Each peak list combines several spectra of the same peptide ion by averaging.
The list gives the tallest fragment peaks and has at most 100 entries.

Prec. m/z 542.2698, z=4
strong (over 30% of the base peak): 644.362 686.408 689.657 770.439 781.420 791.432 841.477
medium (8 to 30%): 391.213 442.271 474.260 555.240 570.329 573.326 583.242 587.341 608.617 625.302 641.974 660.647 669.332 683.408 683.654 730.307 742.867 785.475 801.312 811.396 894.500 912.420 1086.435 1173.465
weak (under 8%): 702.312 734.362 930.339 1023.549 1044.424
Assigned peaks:
y4: 474.26
y5 +L: 587.34
y6 +G: 644.36
y7 +H: 781.42
y7++: 391.21
y8 +I: 894.50
y9 +E: 1023.55
y12++ +AQD: 669.33
y13++ +F: 742.87
y14++ +H: 811.40
y16++ +SD: 912.42
y16+++: 608.62
y18+++ +GV: 660.65
y19+++ +S: 689.66
y11-NH3++: 625.30
Ranked matches:
1. VSGVSDHFAQDEIHGLELGR 0.99
PTMs: none | Explained intensity: 51% | Bonds covered: 12 of 19

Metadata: Organism: Zea mays. Acquired with CID fragmentation.